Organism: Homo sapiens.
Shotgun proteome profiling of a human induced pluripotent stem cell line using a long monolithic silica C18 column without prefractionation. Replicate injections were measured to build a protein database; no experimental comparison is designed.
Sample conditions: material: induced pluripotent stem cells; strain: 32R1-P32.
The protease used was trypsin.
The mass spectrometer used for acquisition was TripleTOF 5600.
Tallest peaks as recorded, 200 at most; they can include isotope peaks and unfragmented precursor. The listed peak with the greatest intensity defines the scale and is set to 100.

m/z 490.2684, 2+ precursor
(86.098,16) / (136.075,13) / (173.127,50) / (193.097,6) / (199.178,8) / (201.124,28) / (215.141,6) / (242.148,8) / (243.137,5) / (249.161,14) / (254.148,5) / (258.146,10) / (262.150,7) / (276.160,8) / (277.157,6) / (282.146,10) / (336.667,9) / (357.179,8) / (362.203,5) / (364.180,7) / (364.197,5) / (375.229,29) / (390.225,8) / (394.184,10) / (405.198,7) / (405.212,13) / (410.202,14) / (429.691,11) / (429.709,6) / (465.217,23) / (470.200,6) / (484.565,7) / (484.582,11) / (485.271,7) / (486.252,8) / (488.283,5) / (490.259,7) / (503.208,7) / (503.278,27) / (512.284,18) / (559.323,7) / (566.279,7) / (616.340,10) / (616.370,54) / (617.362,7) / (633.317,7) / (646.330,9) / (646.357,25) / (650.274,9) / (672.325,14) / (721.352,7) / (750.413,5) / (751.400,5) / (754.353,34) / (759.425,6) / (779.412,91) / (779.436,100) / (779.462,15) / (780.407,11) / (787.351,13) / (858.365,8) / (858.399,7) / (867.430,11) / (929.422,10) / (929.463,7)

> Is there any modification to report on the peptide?
No, there is none to report.

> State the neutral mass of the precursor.
Computed: 978.522 Da. Method: (m/z − 1.00728) × 2.

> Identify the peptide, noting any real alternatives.
#1 SLYLQVEK [fairly high, 90%]

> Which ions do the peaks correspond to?
y6 779.436 | y5 616.370 | a2 173.127 | y3 375.229 | b2 201.124 | y4 503.278 | immonium L/I 86.098 | int(LY-CO) 249.161 | immonium Y 136.075 | y2-H2O 258.146 | y4-NH3 486.252 | int(QVE) 357.179 | y2 276.160 | y6 2+ 390.225 | y4-H2O 485.271 | b3 364.180 | int(LY) 277.157 | y4-H2O 2+ 243.137